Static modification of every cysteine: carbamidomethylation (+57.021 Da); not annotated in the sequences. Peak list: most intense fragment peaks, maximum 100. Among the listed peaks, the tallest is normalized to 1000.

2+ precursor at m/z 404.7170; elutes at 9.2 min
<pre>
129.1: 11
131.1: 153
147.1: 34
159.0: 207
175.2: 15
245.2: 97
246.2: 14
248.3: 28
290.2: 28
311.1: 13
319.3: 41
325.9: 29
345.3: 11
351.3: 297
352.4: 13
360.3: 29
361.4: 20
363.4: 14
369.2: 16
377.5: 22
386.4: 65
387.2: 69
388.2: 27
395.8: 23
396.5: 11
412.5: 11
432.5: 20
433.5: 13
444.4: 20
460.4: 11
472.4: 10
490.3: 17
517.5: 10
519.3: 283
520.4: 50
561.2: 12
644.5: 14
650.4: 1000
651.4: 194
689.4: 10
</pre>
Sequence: SAMSIATK, 99%
Mods: none | Chemical formula: C33H61N9O12S | Mass error: +4.2 ppm | Backbone bonds with an ion: 6 of 7 | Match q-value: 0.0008 | Protein: Piwi-like protein Siwi (Siwi, A8D8P8) | Position in protein: 634-641 | Measured neutral mass: 807.419 Da
Peak assignments:
| m/z | ion |
|---|---|
| 131.1 | a(2) |
| 147.1 | y(1) |
| 159.0 | b(2) |
| 248.3 | y(2) |
| 290.2 | b(3) |
| 319.3 | y(3) |
| 325.9 | y(6)^2 |
| 377.5 | b(4) |
| 395.8 | p-18^2 |
| 432.5 | y(4) |
| 519.3 | y(5) |
| 520.4 | y(5) M+1 |
| 650.4 | y(6) |
| 651.4 | y(6) M+1 |

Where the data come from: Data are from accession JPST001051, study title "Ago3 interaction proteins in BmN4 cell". Sample species: Bombyx mori. Conditions of this sample: strain: BmN4; material: cell lysate; extract: anti-Ago3 immunoprecipitate. Protease: trypsin. Acquired on LTQ Orbitrap Velos with CID. MS2 resolution: low (0.5 m/z tolerance).